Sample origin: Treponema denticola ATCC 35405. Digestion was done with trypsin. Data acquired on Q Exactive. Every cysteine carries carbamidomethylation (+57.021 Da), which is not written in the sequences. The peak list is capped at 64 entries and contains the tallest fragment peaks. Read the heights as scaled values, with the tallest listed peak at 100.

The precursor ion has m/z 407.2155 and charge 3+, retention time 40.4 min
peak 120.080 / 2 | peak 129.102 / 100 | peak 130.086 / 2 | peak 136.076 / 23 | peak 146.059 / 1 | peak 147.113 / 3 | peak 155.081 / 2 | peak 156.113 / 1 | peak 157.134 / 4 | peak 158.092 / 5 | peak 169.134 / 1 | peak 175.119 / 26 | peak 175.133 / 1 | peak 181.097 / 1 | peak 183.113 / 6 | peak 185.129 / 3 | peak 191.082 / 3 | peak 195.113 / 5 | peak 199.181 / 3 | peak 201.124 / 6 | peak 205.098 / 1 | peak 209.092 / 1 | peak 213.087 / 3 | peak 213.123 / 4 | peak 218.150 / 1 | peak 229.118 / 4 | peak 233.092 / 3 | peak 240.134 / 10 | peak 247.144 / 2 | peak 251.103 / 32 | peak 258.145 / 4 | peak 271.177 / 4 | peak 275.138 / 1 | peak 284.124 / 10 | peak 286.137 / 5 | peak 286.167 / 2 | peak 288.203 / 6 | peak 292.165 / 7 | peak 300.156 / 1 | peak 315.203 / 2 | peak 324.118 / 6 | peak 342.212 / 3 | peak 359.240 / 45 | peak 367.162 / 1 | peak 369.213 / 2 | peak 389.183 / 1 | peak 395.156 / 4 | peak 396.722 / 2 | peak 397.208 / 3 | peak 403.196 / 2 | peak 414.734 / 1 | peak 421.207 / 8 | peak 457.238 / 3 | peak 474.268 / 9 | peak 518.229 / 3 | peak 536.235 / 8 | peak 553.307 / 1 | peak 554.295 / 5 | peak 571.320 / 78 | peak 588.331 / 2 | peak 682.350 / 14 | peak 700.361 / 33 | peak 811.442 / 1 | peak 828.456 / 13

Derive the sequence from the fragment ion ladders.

At charge 3+, a precursor m/z of 407.2155 gives a neutral mass of 1218.625 Da.

From a start of water plus a proton (19.018), the y ions read from the C-terminal end:
y1 175.119: +156.101 = R
y2 288.203: +113.084 = L/I
y3 359.240: +71.037 = A
y4 474.268: +115.028 = D
y5 571.320: +97.052 = P
y6 700.361: +129.041 = E
y7 828.456: +128.095 = K
What remains between the final y ion and the whole peptide (MH+)? 391.18 = an unassigned stretch

From these steps alone: [391.18]KEPDALR. Any L could be I.

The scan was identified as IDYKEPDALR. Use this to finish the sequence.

391.18 Da is IDY, whose residues add up to 391.174.
The peptide's calculated mass is 1218.624 Da.

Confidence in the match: confident, 99%
Fragment assignments: 136.076 is imm(Y) | 157.134 is AL-CO internal | 158.092 is y1-NH3 | 175.119 is y1 | 185.129 is AL internal | 201.124 is a2 | 213.087 is PD internal | 229.118 is b2 | 240.134 is KE-H2O internal | 258.145 is KE internal | 271.177 is y2-NH3 | 284.124 is PDA internal | 286.167 is y5²⁺ | 288.203 is y2 | 292.165 is YK internal | 300.156 is DAL internal | 342.212 is y3-NH3 | 359.240 is y3 | 397.208 is PDAL internal | 403.196 is YKE-H2O internal | 414.734 is y7²⁺ | 421.207 is YKE internal | 457.238 is y4-NH3 | 474.268 is y4 | 536.235 is DYKE internal | 553.307 is y5-H2O | 554.295 is y5-NH3 | 571.320 is y5 | 682.350 is y6-H2O | 700.361 is y6 | 828.456 is y7